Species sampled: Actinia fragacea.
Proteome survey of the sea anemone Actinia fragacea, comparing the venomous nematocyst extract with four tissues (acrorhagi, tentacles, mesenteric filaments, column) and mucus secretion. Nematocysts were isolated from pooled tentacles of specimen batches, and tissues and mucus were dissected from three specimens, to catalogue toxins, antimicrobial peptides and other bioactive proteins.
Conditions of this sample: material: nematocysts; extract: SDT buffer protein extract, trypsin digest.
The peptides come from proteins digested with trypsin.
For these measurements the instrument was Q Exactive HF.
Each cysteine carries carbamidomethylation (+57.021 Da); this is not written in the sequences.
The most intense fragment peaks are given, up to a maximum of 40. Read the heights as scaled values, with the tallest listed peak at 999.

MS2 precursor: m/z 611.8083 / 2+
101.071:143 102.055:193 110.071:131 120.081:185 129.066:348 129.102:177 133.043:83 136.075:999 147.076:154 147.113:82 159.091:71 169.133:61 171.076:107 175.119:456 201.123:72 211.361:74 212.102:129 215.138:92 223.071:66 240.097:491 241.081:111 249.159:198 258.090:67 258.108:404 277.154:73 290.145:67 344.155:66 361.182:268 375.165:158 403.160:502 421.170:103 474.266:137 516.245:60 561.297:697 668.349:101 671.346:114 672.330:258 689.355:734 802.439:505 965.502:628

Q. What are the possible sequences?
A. EQYLQSIADR
Confidence in the match: very high, 99%

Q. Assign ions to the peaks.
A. 175.119 y1+ +R, 290.145 y2+ +D, 361.182 y3+ +A, 474.266 y4+ +I, 561.297 y5+ +S, 689.355 y6+ +Q, 802.439 y7+ +L, 965.502 y8+ +Y, 258.108 b2+ +EQ, 421.170 b3+ +Y, 344.155 y3-NH3+, 671.346 y6-H2O+, 672.330 y6-NH3+, 240.097 b2-H2O+, 241.081 b2-NH3+, 403.160 b3-H2O+, 516.245 b4-H2O+, 102.055 a1+, 201.123 SI internal, 249.159 YL-CO internal, 277.154 YL internal, 101.071 Q immonium, 136.075 Y immonium

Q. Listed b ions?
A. b2 and b3.

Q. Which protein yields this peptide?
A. Succinate dehydrogenase [ubiquinone] iron-sulfur subunit, mitochondrial (LOC116303256, A0A6P8IP57, Actinia tenebrosa), residues 169 to 178.